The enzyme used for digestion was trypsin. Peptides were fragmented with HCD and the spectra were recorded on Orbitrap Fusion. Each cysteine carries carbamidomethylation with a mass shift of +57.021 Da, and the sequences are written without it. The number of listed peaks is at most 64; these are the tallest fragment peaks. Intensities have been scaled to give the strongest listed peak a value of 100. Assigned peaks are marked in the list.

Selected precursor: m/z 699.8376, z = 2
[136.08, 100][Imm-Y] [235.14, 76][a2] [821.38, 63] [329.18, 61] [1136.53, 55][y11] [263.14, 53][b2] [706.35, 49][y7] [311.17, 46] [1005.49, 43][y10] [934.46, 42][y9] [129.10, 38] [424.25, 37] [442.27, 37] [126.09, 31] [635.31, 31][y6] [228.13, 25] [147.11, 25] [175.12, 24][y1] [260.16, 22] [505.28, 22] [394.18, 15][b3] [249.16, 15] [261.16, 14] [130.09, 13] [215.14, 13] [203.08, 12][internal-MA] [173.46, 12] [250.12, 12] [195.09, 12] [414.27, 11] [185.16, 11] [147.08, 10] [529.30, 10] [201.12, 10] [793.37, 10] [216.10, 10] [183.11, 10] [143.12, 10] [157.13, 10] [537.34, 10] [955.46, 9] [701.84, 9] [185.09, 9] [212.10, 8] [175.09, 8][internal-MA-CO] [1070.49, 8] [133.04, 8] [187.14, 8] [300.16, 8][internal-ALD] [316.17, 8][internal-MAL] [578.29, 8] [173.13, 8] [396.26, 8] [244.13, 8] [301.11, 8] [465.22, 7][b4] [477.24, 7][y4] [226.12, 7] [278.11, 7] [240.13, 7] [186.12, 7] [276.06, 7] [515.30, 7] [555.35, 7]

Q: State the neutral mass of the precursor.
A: Evaluating 2 × (m/z − 1.00728) gives 1397.661 Da.

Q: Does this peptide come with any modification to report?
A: No, there is none to report.

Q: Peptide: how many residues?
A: The peptide has 13 residues.

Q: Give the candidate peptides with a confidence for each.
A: YVMALDAGTTSNR
Assignment confidence: very strong, 99%

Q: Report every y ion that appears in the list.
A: y1, y4, y6, y7, y9, y10 and y11.

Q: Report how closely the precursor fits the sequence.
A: Error in ppm: -0.2 (calculated m/z 699.8377).

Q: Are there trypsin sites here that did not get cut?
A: No missed sites.

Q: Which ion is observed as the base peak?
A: Identity of m/z 136.08: Imm-Y - the immonium ion of tyrosine.